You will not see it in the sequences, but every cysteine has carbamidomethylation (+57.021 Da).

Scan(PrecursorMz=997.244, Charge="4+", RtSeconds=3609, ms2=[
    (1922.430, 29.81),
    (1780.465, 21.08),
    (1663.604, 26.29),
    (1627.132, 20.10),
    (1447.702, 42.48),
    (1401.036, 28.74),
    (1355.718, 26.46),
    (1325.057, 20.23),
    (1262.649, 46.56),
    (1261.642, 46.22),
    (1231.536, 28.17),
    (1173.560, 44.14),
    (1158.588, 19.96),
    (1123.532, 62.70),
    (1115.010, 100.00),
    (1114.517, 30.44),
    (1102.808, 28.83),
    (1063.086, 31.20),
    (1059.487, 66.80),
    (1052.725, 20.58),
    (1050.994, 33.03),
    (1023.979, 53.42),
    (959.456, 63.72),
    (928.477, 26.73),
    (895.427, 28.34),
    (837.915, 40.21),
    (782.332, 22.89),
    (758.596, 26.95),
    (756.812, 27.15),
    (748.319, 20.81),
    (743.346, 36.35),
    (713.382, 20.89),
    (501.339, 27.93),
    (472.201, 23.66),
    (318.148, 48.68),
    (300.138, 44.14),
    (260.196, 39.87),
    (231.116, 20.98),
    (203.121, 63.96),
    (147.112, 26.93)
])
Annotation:
147.112,y1
203.121,a2
231.116,b2
260.196,y2
300.138,b3-H2O
318.148,b3
501.339,y4
837.915,y14++
895.427,y15++
959.456,y16++
1023.979,y17++
1050.994,y18-NH3++
1059.487,y18++
1114.517,y19-H2O++
1115.010,y19-NH3++
1123.532,y19++
1158.588,b10
1173.560,y9-NH3
1261.642,y10
1262.649,y10 isotope
1447.702,y12
Proposed peptides:
#1 MVSLLQEKNDLQLQVQAEQDNLADAEERCDQLIK with an M+1 precursor, 50%
#2 MVSLLQEKNDLQ(+0.98)LQVQAEQDNLADAEERCDQLIK, 15%
#3 MVSLLQEKNDLQLQ(+0.98)VQAEQDNLADAEERCDQLIK, 15%
#4 MVSLLQEKNDLQLQVQ(+0.98)AEQDNLADAEERCDQLIK, 10%
Taxon: Homo sapiens; Observed mass: 3984.947 Da (M+1 peak)

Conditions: The sample analysed here came from Homo sapiens. Experimental condition: clinical group: histologically normal; time: fetal; material: heart; extract: basic reversed-phase peptide fractionation; method: basic reversed-phase fractionation, LTQ Orbitrap Elite; fraction: 02. Peptides were generated by digestion with trypsin. Tandem mass spectra were obtained by HCD.